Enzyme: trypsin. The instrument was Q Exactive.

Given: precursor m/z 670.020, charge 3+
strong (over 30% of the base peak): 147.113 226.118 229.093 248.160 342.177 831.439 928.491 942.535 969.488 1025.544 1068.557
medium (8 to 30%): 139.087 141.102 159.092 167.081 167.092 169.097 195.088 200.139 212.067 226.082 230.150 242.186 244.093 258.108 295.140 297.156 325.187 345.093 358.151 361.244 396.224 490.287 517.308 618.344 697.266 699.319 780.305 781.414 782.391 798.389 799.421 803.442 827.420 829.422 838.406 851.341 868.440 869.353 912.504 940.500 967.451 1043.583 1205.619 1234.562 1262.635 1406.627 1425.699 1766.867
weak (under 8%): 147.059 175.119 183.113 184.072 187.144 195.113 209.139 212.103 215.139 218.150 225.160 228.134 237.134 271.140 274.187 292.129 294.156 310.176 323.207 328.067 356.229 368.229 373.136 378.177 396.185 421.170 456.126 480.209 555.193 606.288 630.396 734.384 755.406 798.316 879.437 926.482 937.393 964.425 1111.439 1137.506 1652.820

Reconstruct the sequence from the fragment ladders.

The precursor sits at m/z 670.020 with charge 3+, so the neutral mass is 2007.038 Da.

y ladder from the C-terminus, baseline water + proton = 19.018:
y1 147.113: +128.095 = K
y2 248.160: +101.047 = T
y3 361.244: +113.084 = L/I
y4 490.287: +129.043 = E
y5 618.344: +128.057 = Q
y6 781.414: +163.070 = Y
y7 868.440: +87.026 = S
y8 969.488: +101.048 = T
y9 1068.557: +99.069 = V
y10 1205.619: +137.062 = H
y11 1262.635: +57.016 = G
y12 1425.699: +163.064 = Y
y14 1652.820: +227.121 = a gap that may be A + R, or L/I + N, or Q + V (this step gives no order)
y15 1766.867: +114.047 = N
From the last y ion to the intact peptide (MH+): 241.18 = a gap that may be K + L/I (this step gives no order)

b ladder as read from the N-terminus, with a proton (1.007) as the base:
b2 242.186: +241.179 = a gap that may be K + L/I (this step gives no order)
b3 356.229: +114.043 = N
b? 803.442: +447.213 = residues not identified by this step
b? 940.500: +137.058 = H

Sequence with mass gaps: {241.179}N{227.121}YGHVTSYQELTK. Leu and Ile weigh the same, so both are written L.

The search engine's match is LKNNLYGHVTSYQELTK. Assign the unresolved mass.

241.179: LK, 241.179 by calculation
227.121: NL, 227.127 by calculation
Whole peptide: calculated 2007.043 Da, measured 2007.038.

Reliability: 99%
Peaks accounted for: 147.11 y1, 225.16 b2-NH3, 230.15 y2-H2O, 237.13 y4-NH3 2+, 242.19 b2, 248.16 y2, 294.16 internal GHV, 342.18 internal NNL, 356.23 b3, 358.15 internal YGH, 361.24 y3, 421.17 internal YQE, 480.21 internal TSYQ, 490.29 y4, 618.34 y5, 781.41 y6, 803.44 b7, 868.44 y7, 912.50 a8, 940.50 b8, 969.49 y8, 1068.56 y9, 1205.62 y10, 1262.64 y11, 1425.70 y12, 1652.82 y14, 1766.87 y15